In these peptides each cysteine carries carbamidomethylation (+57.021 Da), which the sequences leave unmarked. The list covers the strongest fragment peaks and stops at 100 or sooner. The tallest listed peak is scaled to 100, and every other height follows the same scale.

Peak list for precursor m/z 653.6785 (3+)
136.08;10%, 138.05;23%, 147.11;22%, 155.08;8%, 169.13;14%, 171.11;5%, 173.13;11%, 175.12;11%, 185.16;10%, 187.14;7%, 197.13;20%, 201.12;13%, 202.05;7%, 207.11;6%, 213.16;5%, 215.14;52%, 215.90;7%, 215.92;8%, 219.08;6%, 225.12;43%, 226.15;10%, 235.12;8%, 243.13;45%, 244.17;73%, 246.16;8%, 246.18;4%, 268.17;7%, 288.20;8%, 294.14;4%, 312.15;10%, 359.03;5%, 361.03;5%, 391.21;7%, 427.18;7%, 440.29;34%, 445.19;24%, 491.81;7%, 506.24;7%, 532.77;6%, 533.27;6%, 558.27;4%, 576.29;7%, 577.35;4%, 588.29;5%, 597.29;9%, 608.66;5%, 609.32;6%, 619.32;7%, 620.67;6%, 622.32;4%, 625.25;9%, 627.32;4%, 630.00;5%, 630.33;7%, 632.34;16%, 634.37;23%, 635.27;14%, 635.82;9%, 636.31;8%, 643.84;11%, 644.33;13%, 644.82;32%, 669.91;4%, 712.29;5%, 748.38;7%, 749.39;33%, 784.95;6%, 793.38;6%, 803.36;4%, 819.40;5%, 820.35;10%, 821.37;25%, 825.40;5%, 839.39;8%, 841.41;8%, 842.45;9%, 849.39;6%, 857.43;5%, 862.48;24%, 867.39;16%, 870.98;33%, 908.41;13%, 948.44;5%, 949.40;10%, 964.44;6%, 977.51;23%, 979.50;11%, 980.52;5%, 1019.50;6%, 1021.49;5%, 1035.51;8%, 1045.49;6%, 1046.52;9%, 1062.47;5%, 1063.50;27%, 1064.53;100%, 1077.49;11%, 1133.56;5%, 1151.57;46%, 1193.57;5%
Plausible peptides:
#1 AM(+15.99)GDTEIKDGERLPLAVK - probable
Formula: C83H143N23O29S | Monoisotopic mass: 1958.0143 Da | Precursor mass error: -0.3 ppm | Backbone bonds with an ion: 7 of 17 | Protein: Coatomer subunit beta' (Copb2, O55029) | Position in protein: 329-346 | Organism: Mus musculus | Order not fixed by the main ion series: G3-D4, T5-E6, I7-D9, G10-A16
Fragment ions: 147.11 is y1 | 155.08 is b2-CH4SO | 219.08 is b2 | 246.18 is y2 | 491.81 is y9 2+ | 630.00 is y17 3+ | 630.33 is y17 3+ 13C | 632.34 is prec-CH4SO 3+ | 669.91 is y12 2+ | 784.95 is y14 2+ | 857.43 is b16 2+ | 870.98 is y16 2+

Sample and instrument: The sample derives from Mus musculus. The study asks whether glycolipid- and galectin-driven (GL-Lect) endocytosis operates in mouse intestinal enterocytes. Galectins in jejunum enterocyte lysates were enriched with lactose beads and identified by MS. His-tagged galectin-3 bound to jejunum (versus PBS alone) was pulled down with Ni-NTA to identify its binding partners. Experimental condition: strain: C57BL/6; material: jejunum enterocytes. For digestion, trypsin was used. Fragmentation type: HCD.